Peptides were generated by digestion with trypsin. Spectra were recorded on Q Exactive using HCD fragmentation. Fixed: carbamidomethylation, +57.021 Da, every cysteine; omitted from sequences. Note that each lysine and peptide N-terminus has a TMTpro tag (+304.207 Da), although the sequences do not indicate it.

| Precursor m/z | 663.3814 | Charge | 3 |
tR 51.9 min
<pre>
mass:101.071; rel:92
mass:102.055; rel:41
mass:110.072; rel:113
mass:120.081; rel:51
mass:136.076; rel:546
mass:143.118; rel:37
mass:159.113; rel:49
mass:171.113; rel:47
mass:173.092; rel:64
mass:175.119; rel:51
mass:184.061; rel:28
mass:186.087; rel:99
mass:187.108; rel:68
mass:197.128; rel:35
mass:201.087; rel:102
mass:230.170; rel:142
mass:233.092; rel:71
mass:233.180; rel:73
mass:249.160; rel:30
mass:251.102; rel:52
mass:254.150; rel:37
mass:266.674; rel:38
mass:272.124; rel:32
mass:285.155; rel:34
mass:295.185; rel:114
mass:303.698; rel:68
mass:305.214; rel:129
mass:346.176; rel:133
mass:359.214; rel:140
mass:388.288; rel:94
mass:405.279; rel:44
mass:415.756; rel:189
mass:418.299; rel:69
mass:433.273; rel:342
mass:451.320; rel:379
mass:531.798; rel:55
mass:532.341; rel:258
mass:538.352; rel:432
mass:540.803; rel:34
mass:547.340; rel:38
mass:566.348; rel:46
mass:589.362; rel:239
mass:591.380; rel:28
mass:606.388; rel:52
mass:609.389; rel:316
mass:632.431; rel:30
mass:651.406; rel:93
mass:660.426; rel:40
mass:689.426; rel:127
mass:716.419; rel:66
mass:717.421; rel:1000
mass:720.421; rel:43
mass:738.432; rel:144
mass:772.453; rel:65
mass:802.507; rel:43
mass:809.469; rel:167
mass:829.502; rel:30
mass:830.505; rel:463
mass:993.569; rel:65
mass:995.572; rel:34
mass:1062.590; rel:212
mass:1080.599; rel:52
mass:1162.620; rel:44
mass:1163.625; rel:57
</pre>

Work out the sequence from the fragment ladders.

The precursor m/z of 663.3814 at charge 3+ translates to a neutral mass of 1987.122 Da.

From the C-terminus, the y series, with water plus one proton (19.018) as its origin:
y1 451.320: +432.302 = K(+304.21)
y2 538.352: +87.032 = S
y3 609.389: +71.037 = A
y4 738.432: +129.043 = E
y5 809.469: +71.037 = A
y7 995.572: +186.103 = a gap that could be S + V
Last y ion to whole peptide (MH+): 992.56 = a stretch that the mass alone does not identify

b series, reading in from the N-terminus, initial value a proton (1.007):
b1 433.273: +432.266 = Q with the terminal +304.21
b2 532.341: +99.068 = V
b3 589.362: +57.021 = G
b4 717.421: +128.059 = Q
b5 830.505: +113.084 = L/I
b6 993.569: +163.064 = Y
b7 1080.599: +87.030 = S

From b 1080.599, y 809.469 and the neutral mass: 99.07 = V

Sequence matched: QVGQLYSVAEASK (theoretical mass 1987.124 Da). The steps do not tell L from I, so the letters chosen there are not shown by the ladders.

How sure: confident, 99%
Peaks accounted for:
717.421 → b4
136.076 → imm Y
830.505 → b5
538.352 → y2
451.320 → y1
433.273 → b1
609.389 → y3
532.341 → b2
589.362 → b3
1062.590 → b7-H2O
809.469 → y5
738.432 → y4
305.214 → whole tag
689.426 → a4
201.087 → internal AE
186.087 → internal GQ
101.071 → imm Q
233.092 → internal YS-H2O
187.108 → internal SV
993.569 → b6
173.092 → internal AE-CO
1080.599 → b7
251.102 → internal YS
159.113 → internal SV-CO
171.113 → internal VA
405.279 → a1
720.421 → y4-H2O
802.507 → a5
102.055 → imm E
143.118 → internal VA-CO
285.155 → internal VGQ
995.572 → y7
272.124 → internal AEA
591.380 → y3-H2O